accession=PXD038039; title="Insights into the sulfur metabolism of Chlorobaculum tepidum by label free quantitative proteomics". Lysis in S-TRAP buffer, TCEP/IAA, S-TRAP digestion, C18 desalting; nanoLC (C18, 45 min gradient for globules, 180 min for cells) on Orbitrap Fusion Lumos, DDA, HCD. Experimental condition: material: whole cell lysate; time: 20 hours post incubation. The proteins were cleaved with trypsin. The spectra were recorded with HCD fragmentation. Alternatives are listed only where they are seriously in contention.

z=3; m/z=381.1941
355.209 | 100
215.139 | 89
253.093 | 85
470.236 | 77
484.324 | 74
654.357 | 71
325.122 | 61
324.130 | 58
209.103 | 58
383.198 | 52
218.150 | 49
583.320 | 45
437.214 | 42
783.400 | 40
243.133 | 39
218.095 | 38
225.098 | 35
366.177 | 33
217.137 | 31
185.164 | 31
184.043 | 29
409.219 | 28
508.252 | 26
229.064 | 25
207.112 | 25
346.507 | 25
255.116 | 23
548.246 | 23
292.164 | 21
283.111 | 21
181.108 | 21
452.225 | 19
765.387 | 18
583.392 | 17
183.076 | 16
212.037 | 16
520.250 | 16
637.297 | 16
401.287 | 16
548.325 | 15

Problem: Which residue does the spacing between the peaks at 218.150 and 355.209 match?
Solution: Observed 137.059, residue mass 137.059, matched to histidine (H).

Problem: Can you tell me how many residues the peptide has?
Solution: 10 amino acid residues.

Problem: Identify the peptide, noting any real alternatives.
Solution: NMLEALDHAK (0.99)

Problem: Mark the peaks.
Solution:
ion	m/z
y2	218.150
y3	355.209
y4	470.236
y5	583.320
y5++	292.164
y6	654.357
y7	783.400
y4-H2O	452.225
y7-H2O	765.387
y7-H2O++	383.198
b2-NH3	229.064
a2	218.095
DHA internal	324.130
LDH internal	366.177
ALDH internal	437.214

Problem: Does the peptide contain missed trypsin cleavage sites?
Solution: There are none.

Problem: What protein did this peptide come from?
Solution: ATP-dependent Clp protease, ATP-binding subunit ClpC (clpC, Q8KFX9), residues 470 to 479.